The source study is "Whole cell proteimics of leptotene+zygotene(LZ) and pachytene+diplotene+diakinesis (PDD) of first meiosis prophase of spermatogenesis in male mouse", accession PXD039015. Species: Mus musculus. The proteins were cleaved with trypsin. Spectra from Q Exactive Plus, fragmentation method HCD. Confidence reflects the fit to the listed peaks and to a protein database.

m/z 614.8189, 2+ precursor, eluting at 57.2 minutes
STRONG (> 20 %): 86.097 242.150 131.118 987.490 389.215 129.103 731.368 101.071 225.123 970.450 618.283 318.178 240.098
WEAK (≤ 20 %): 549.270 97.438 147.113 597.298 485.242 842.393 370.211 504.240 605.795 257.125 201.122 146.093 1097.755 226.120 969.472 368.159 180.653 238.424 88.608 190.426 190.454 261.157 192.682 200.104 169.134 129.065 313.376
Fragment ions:
mz,ion
147.11,y1 +K
261.16,y2 +N
318.18,y3 +G
389.22,y4 +A
504.24,y5 +D
618.28,y6 +N
731.37,y7 +L
987.49,y9 +QQ
242.15,b2 +LQ
370.21,b3 +Q
129.10,y1-H2O
842.39,y8-NH3
969.47,y9-H2O
970.45,y9-NH3
485.24,y9-H2O 2+
549.27,y10-H2O 2+
225.12,b2-NH3
129.07,internal-AG
257.13,internal-QQ
86.10,imm. L/I
101.07,imm. Q
Peptide: LQQQLNDAGNK
Confidence: secure
Chemical formula: C50H85N17O19
Theoretical neutral mass: 1227.6208 Da
Share of listed intensity explained: 69%
Protein's organism: Mus musculus
Stretches of unproven order: L1-Q2